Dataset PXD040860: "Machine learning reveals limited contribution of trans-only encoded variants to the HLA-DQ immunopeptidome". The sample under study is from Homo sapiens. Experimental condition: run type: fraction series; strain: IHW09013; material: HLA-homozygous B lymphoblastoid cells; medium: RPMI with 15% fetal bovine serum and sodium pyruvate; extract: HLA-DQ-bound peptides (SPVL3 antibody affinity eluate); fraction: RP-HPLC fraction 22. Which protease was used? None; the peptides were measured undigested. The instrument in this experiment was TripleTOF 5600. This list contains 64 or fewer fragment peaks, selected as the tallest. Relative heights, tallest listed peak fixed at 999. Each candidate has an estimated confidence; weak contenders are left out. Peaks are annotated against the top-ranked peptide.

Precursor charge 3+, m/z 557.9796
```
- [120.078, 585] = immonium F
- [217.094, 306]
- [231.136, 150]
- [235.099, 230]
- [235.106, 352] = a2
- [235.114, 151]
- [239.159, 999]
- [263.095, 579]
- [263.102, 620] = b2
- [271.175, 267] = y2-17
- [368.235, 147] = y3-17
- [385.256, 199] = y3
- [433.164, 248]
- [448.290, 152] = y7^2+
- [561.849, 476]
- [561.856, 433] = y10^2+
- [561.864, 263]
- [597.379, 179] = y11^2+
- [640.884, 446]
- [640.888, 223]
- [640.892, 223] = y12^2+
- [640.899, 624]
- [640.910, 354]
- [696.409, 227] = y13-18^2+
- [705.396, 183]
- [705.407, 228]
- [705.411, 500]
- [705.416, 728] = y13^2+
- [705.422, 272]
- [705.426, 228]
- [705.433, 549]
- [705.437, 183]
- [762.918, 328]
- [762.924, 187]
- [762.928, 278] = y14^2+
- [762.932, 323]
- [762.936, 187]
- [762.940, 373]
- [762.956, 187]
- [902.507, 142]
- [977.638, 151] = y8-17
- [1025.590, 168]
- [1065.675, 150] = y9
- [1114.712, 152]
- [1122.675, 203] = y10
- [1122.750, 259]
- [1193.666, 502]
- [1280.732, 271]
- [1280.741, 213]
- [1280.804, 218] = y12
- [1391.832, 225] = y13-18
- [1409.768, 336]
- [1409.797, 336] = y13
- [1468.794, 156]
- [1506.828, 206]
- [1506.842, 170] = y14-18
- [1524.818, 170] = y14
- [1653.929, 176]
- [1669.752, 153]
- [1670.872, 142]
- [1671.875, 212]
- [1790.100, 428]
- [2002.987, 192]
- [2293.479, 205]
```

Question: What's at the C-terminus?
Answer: It is arginine (R).

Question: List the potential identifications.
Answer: FDESAGAVLRIQPLR
How sure: firm

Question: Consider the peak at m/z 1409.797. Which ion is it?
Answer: You are looking at y13 at m/z 1409.797, which corresponds to the last 13 residues (ESAGAVLRIQPLR), charge 1+.

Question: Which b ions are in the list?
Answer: b2.